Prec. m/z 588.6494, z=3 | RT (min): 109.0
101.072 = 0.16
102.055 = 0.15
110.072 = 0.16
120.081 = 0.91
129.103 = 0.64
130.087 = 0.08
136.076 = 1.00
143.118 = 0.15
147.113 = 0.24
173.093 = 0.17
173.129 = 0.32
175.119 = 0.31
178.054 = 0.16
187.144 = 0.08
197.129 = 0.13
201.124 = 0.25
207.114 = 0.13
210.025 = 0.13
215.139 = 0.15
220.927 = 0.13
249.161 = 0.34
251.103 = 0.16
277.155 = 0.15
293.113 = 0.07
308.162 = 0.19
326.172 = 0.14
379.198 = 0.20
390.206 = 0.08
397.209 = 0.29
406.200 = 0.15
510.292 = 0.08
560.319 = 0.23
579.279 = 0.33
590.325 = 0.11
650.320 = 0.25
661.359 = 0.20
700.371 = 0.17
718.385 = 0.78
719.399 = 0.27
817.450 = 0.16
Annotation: 175.119 y1+, 390.206 y3+, 560.319 y5+, 817.450 y8+, 277.155 b2+, 406.200 b3+, 590.325 b5+, 661.359 b6+, 718.385 b7+, 700.371 b7-H2O+, 249.161 a2+, 102.055 immonium E, 136.076 immonium Y
Rank 1: IYELAAGGTAVGTGLNTR (99%)
Mods: none; Elemental formula: C76H126N22O26; Calculated monoisotopic mass: 1762.9214 Da; Mass error: +2.8 ppm; Share of listed intensity explained: 39%; Precursor neutral mass: 1762.926 Da; Residues whose order the peaks leave open: I1-Y2, L4-A5, G8-A10, V11-T13, G14-L15, N16-T17

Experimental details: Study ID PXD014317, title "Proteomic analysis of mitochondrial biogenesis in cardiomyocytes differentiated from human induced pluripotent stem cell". The study covers Homo sapiens and Mus musculus. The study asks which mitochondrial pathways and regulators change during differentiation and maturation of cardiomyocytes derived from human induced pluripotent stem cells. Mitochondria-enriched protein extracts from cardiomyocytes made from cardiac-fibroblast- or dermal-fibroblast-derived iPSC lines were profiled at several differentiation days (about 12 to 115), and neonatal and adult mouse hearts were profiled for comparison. Recorded for this sample: material: iPSC-derived cardiomyocytes; time: day 12 of differentiation; extract: mitochondria-enriched protein extract. The peptides come from proteins digested with trypsin. The data come from Q Exactive.